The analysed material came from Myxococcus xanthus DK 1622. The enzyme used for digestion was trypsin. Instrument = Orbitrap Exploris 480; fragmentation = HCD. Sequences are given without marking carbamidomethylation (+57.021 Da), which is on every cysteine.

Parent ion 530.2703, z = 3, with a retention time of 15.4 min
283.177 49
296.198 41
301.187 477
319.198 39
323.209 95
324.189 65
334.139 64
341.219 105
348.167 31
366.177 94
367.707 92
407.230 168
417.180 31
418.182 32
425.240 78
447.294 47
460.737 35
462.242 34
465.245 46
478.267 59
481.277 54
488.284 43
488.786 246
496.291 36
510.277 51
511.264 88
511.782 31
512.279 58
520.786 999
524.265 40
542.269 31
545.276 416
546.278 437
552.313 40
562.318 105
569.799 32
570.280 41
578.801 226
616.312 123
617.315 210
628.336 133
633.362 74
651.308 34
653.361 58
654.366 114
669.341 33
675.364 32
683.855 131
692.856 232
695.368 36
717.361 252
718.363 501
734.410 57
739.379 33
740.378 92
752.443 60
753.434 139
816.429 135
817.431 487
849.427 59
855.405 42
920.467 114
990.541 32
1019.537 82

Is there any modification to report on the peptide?
No.

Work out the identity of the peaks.
319.198 = y3; 447.294 = y4; 562.318 = y5; 633.362 = y6; 734.410 = y7; 367.707 = y7 2+; 849.427 = y8; 920.467 = y9; 460.737 = y9 2+; 1019.537 = y10; 510.277 = y10 2+; 578.801 = y11 2+; 628.336 = y12 2+; 692.856 = y13 2+; 462.242 = y13 3+; 511.264 = y14 3+; 334.139 = b3; 669.341 = b6; 740.378 = b7; 855.405 = b8; 301.187 = y3-H2O; 569.799 = y11-H2O 2+; 570.280 = y11-NH3 2+; 683.855 = y13-H2O 2+; 524.265 = p-H2O 3+; 348.167 = int. EVH-H2O; 366.177 = int. EVH; 465.245 = int. EVHV

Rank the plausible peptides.
1. GFEVHVADTADKATK	confident, 99%
Likely co-fragmented peptide: QLVTAPM[+15.9949]PGK, charge 2, m/z 529.29; its peaks: 341.219 = b3; 545.276 = y5; 616.312 = y6; 717.361 = y7; 816.429 = y8